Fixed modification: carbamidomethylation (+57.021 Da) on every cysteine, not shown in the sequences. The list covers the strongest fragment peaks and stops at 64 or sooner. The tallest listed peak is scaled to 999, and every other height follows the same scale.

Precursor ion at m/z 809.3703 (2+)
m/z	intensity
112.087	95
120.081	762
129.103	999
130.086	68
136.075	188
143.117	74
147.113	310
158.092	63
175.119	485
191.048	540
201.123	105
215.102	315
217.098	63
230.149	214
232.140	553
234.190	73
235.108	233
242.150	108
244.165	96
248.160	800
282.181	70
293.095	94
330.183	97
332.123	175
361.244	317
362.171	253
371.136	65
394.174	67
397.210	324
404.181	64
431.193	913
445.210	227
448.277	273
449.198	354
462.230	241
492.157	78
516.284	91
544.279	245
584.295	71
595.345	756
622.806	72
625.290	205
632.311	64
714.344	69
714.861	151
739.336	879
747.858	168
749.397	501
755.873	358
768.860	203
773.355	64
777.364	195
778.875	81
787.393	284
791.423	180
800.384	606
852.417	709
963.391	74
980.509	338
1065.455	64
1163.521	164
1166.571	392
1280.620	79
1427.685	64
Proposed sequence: [Carbamyl]-M[Oxidation]FNGEKINYTEGR
Match probability: 0.99
Chemical formula: C68H104N20O24S; Calculated monoisotopic mass: 1616.7253 Da; Precursor mass error: +0.5 ppm; Explained intensity: 42%; Bonds covered: 10 of 12; From protein: Glucose-6-phosphate isomerase (GPI, P06744)
Fragment matches:
175.12 → y1
232.14 → y2
462.23 → y4
625.29 → y5
739.34 → y6
852.42 → y7
980.51 → y8
1166.57 → y10
1280.62 → y11
1427.69 → y12
714.34 → y12++
191.05 → b1
158.09 → y1-NH3
445.21 → y4-NH3
492.16 → b4-NH3
431.19 → b7-H2O++
777.36 → p-CH4SO++
112.09 → imm. R-NH3
120.08 → imm. F
136.08 → imm. Y

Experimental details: The analysed material came from Homo sapiens. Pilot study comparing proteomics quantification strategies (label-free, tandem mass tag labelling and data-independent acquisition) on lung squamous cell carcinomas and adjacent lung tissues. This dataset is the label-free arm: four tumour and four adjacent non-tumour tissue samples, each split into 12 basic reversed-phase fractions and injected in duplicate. Experimental condition: material: lung tissue; clinical group: lung squamous cell carcinoma tumor; method: label-free LC-MS/MS, Q Exactive, basic reversed-phase fractionation; fraction: bRPLC fraction 12. Protease for the digest: trypsin. The technique used to fragment the peptides was HCD.